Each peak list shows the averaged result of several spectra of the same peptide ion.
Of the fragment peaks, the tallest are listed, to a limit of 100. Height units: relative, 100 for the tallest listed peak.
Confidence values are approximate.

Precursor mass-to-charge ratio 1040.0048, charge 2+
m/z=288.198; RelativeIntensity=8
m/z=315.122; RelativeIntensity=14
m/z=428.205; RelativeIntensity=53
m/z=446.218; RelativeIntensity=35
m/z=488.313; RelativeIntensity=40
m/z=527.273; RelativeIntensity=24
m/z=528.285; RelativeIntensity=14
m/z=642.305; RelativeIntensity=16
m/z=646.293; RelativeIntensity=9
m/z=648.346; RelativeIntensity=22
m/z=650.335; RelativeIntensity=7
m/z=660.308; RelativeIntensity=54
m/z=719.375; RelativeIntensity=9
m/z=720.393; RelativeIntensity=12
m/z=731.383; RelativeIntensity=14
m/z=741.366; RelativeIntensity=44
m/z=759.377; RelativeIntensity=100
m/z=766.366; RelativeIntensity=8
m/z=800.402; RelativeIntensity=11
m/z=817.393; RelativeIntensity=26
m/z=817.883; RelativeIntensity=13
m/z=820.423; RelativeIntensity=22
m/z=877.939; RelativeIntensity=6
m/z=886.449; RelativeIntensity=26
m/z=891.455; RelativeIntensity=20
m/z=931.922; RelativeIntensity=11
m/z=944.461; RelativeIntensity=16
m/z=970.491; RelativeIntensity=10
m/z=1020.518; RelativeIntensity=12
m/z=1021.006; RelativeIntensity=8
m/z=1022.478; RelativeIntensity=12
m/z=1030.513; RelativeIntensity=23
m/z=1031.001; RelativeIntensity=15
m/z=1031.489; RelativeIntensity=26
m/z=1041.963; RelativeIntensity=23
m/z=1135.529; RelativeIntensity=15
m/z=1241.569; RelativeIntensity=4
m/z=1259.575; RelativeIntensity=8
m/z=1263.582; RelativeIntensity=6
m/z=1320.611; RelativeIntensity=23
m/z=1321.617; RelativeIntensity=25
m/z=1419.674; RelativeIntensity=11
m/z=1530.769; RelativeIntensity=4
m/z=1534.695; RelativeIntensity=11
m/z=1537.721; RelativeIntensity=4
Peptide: SGSTIVDVGQDEATAC[Carbamidomethyl]SLLR (confident, 99%)
Mods: carbamidomethylation on C16 | Molecular formula: C84H143N25O34S | Calculated monoisotopic mass: 2077.9950 Da
Identified fragments: 288.198 y2; 315.122 b4-H2O; 428.205 b5-H2O; 446.218 b5; 488.313 y4; 527.273 b6-H2O; 528.285 b6-H2O+i; 642.305 b7-H2O; 648.346 y5; 660.308 b7; 719.375 y6; 731.383 a8; 741.366 b8-H2O; 759.377 b8; 817.393 y15(2+); 817.883 y15(2+)+i; 820.423 y7; 891.455 y8; 944.461 b10; 1020.518 y9; 1031.001 p-H2O(2+); 1031.489 p-NH3(2+); 1135.529 y10; 1241.569 b13-H2O; 1259.575 b13; 1263.582 y11; 1320.611 y12; 1321.617 y12+i; 1419.674 y13; 1534.695 y14

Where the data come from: The sample was taken from Zea mays. The fragmentation method was CID.